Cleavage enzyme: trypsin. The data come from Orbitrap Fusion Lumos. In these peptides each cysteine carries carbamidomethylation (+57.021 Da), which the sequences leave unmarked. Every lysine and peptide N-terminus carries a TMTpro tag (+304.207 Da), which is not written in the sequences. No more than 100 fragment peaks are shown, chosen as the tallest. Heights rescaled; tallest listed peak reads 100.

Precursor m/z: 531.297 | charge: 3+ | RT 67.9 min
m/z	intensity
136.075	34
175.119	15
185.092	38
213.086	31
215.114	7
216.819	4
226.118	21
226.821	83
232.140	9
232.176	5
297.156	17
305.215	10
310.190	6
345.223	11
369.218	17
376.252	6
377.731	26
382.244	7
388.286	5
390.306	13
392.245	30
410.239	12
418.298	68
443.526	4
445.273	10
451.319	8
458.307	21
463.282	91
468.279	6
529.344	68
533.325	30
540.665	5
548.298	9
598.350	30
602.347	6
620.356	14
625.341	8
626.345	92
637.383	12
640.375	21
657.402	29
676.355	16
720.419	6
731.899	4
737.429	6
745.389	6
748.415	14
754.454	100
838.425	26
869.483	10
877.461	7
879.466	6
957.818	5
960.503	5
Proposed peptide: SAYPDPQALIGR
Reliability: 99%
Modified residues: only the fixed ones
Chemical formula: C65[13C]7H115N17[15N]2O21
Theoretical neutral mass: 1590.8690 Da
Share of listed intensity explained: 68%
Backbone bonds with an ion: 11 of 11
Neutral mass: 1590.869 Da
Stretches of unproven order: none
Peak annotations: 754.45 (y7); 626.35 (b3); 463.28 (b2); 529.34 (y5); 185.09 (internal-PD-CO); 136.08 (imm Y); 213.09 (internal-PD); 598.35 (a3); 392.25 (b1); 657.40 (y6); 377.73 (y7^2); 838.43 (b5); 458.31 (y4); 640.38 (y6-NH3); 226.12 (internal-PQ); 369.22 (y7-NH3^2); 297.16 (internal-PQA); 175.12 (y1); 410.24 (internal-PQAL); 345.22 (y3); 869.48 (y8); 445.27 (b2-H2O); 305.22 (whole tag); 232.14 (y2); 215.11 (y2-NH3); 737.43 (y7-NH3)